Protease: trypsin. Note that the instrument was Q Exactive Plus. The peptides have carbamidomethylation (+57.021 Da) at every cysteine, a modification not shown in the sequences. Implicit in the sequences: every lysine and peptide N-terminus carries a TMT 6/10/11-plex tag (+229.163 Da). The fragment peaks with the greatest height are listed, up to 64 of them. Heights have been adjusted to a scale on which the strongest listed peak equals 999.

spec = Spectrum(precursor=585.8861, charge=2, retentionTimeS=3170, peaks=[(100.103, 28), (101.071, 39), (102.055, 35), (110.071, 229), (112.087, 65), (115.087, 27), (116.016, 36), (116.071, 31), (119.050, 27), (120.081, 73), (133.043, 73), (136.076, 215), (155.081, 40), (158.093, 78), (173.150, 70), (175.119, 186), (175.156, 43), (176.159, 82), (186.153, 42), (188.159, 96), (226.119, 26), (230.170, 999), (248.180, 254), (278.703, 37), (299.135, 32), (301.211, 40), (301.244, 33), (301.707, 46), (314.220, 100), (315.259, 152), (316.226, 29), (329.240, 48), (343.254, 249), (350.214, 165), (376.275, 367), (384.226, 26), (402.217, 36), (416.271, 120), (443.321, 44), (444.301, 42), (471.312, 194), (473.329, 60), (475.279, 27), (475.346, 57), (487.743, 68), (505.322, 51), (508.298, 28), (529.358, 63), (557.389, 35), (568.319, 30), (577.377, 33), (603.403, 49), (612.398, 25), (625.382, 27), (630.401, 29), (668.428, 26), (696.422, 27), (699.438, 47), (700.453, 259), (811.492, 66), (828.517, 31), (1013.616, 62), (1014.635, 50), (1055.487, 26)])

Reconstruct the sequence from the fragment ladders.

Neutral mass 1169.758 Da (precursor m/z 585.8861, 2+).

y ladder, read from the C-terminal end, beginning with water plus a proton (19.018):
y1 376.275: +357.257 = K(+229.16)
y2 475.346: +99.071 = V
y? 603.403: +128.057 = a gap that could be Q, or A + G
y? 700.453: +97.050 = P
y? 828.517: +128.064 = Q
From the last y ion to the whole peptide (MH+): 342.25 = L/I with the terminal +229.16

b series, read from the N-terminus, beginning at a proton (1.007):
b1 343.254: +342.247 = L/I with the terminal +229.16
b2 471.312: +128.058 = Q
b4 625.382: +154.070 = a gap that could be G + P
b5 696.422: +71.040 = A
Last b -> MH+ - H2O (whole peptide): 456.33 = a gap that could be K(+229.16) + V

The complement of y 603.403 lies 57.01 from b 625.382: G

The matching peptide is IQPGAVK; 1169.754 Da is its calculated mass. Telling L from I takes more than these masses.

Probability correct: 99%
Matched peaks:
y1	376.275
y2	475.346
y4	603.403
y5	700.453
y6	828.517
b1	343.254
b2	471.312
b4	625.382
b5	696.422
y3-NH3	529.358
y6-NH3	811.492
a1	315.259
a2	443.321
a5	668.428
internal PGA	226.119
immonium Q	101.071
whole tag	230.170